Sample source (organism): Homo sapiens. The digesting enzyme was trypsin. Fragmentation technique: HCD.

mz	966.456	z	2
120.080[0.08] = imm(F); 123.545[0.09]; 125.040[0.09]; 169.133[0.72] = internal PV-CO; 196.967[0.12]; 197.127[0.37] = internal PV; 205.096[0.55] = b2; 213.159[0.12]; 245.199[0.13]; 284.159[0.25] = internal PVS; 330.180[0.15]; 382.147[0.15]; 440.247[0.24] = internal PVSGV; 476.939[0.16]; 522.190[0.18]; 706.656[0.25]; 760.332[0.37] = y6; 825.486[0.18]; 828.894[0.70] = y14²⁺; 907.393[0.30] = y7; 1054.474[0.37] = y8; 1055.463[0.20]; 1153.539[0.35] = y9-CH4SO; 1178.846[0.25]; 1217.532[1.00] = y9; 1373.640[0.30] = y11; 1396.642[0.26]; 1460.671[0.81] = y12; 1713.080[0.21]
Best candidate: FGAPVSGVYFFTFSM[+15.9949]MK (prob. 55%); or FGAPVSGVYFFTFSMM[+15.9949]K (prob. 45%)
These differ only in where the modification sits.
Protein match: Complement C1q tumor necrosis factor-related protein 3 (C1QTNF3, Q9BXJ4)
Species: Homo sapiens